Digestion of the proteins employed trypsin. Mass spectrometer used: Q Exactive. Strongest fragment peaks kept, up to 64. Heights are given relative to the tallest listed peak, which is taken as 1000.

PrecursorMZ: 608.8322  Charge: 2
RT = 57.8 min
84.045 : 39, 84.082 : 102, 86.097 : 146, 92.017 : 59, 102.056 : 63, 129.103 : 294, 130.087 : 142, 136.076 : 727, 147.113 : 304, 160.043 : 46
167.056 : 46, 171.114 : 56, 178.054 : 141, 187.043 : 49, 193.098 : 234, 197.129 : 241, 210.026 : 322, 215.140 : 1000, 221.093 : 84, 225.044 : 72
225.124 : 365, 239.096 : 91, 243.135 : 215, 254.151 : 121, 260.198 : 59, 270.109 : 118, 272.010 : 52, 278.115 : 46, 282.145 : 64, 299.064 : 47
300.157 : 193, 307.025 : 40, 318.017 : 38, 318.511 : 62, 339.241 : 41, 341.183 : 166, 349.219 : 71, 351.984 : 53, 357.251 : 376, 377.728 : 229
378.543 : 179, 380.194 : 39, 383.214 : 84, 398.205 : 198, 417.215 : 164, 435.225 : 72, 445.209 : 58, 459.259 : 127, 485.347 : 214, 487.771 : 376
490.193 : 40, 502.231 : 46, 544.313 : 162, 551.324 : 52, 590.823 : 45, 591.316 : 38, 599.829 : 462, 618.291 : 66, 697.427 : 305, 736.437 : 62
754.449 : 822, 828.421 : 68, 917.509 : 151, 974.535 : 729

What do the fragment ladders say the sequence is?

The precursor at m/z 608.8322 with charge 2+ has a neutral mass of 1215.650 Da.

Beginning at water plus a proton (19.018), read the y ions from the C-terminus:
y1 147.113: +128.095 = K
y2 260.198: +113.085 = L/I
y3 357.251: +97.053 = P
y4 485.347: +128.096 = K
y6 697.427: +212.080 = a gap consistent with D + P
y7 754.449: +57.022 = G
y8 917.509: +163.060 = Y
y9 974.535: +57.026 = G
The gap from the last y ion to the whole peptide (MH+) is 242.12, which corresponds to a gap consistent with E + L/I, or K + N

We read the b series from the N-terminus, starting from a proton (1.007):
b2 243.135: +242.128 = a gap consistent with E + L/I, or K + N
b3 300.157: +57.022 = G

Putting the steps together: <gap 242.128>GYG<gap 212.080>KPLK. This is not a full sequence. L is written for L/I.

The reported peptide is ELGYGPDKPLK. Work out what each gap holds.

Gap 242.128 -> EL (242.127)
Gap 212.080 -> PD (212.080)
The whole peptide comes to 1215.650 Da, against 1215.650 measured.

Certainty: confident
Peaks accounted for:
| m/z | ion |
|---|---|
| 215.140 | a2 |
| 754.449 | y7 |
| 974.535 | y9 |
| 136.076 | immonium Y |
| 599.829 | prec-H2O++ |
| 357.251 | y3 |
| 487.771 | y9++ |
| 225.124 | b2-H2O |
| 697.427 | y6 |
| 147.113 | y1 |
| 129.103 | y1-H2O |
| 193.098 | int GY-CO |
| 377.728 | y7++ |
| 243.135 | b2 |
| 485.347 | y4 |
| 398.205 | int GPDK |
| 300.157 | b3 |
| 341.183 | int PDK |
| 544.313 | y10++ |
| 917.509 | y8 |
| 86.097 | immonium L/I |
| 130.087 | y1-NH3 |
| 459.259 | y8++ |
| 270.109 | int GPD |
| 84.082 | immonium K-NH3 |
| 221.093 | int GY |
| 349.219 | y6++ |
| 282.145 | b3-H2O |
| 102.056 | a1 |
| 736.437 | y7-H2O |
| 260.198 | y2 |
| 445.209 | b4-H2O |
| 171.114 | int LG |
| 551.324 | int PDKPL |
| 278.115 | int GYG |
| 502.231 | b5-H2O |
| 339.241 | y3-H2O |
| 84.045 | immonium E-H2O |